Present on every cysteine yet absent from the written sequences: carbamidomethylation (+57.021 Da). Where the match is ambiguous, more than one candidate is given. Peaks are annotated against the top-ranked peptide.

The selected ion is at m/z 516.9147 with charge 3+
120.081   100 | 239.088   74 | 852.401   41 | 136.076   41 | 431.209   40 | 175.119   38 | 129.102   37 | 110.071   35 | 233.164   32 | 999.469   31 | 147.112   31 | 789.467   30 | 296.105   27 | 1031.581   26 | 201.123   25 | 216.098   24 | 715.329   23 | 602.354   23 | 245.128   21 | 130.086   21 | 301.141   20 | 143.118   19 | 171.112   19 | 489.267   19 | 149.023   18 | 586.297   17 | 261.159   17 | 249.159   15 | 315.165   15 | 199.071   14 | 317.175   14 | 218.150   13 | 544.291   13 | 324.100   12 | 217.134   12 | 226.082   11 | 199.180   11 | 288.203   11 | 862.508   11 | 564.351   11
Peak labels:
110.071,imm. H
120.081,imm. F
136.076,imm. Y
175.119,y(1)
586.297,y(4)
715.329,y(5)
852.401,y(6)
999.469,y(7)
Top hit: ICYIFHETFYR - 0.99
PTMs: only the fixed ones
Chemical formula: C74H101N17O18S
Calculated monoisotopic mass: 1547.7231 Da
Explained intensity: 32%
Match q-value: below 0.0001
Precursor neutral mass: 1547.722 Da

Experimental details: The sample comes from Schistosoma mansoni. Sample conditions: material: male head; time: adult, 45 days after mouse infection; sex: male. Digested with trypsin.